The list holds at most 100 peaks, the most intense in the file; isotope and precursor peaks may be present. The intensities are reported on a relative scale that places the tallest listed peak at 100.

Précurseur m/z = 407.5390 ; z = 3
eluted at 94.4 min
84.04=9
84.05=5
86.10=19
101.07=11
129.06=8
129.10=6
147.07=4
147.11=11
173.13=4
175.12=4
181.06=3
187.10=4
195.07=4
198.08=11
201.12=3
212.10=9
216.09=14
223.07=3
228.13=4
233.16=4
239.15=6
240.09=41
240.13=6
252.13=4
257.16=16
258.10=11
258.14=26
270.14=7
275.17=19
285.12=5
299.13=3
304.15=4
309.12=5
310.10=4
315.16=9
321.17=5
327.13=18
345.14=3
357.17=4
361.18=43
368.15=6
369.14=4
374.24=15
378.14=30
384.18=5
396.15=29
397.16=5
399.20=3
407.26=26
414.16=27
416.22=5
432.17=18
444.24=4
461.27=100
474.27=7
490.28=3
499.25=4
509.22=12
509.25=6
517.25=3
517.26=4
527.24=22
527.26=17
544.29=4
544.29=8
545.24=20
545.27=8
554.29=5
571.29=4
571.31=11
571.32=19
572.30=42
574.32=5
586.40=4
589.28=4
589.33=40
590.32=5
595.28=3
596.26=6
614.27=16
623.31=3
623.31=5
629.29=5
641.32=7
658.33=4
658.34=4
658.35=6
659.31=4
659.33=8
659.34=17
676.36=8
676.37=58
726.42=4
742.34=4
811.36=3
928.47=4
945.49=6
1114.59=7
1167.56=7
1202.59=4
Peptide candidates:
1. EQSSLSQSVQK, confident, 99%
PTMs: none
Elemental formula: C49H85N15O21
Theoretical neutral mass: 1219.6044 Da
Bonds covered: 8 of 10
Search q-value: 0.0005
Observed mass: 1219.595 Da
Fragment ions: 86.10 [L/I immonium] | 101.07 [Q immonium] | 198.08 [QS-H2O internal] | 216.09 [QS internal] | 240.09 [b2-H2O] | 258.10 [b2] | 258.14 [y2-NH3] | 275.17 [y2] | 315.16 [QSV internal] | 327.13 [b3-H2O] | 345.14 [b3] | 374.24 [y3] | 414.16 [b4-H2O] | 432.17 [b4] | 444.24 [y4-NH3] | 461.27 [y4] | 517.26 [a5] | 527.24 [b5-H2O] | 545.24 [b5] | 571.32 [y5-H2O] | 572.30 [y5-NH3] | 589.33 [y5] | 614.27 [b6-H2O] | 658.35 [y6-H2O] | 659.34 [y6-NH3] | 676.36 [y6] | 742.34 [b7-H2O] | 945.49 [y9-H2O]

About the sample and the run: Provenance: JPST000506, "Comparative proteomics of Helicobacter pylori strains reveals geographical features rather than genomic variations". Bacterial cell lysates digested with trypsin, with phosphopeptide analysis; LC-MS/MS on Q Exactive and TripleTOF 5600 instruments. Recorded for this sample: organism: Helicobacter pylori. The digestion used trypsin.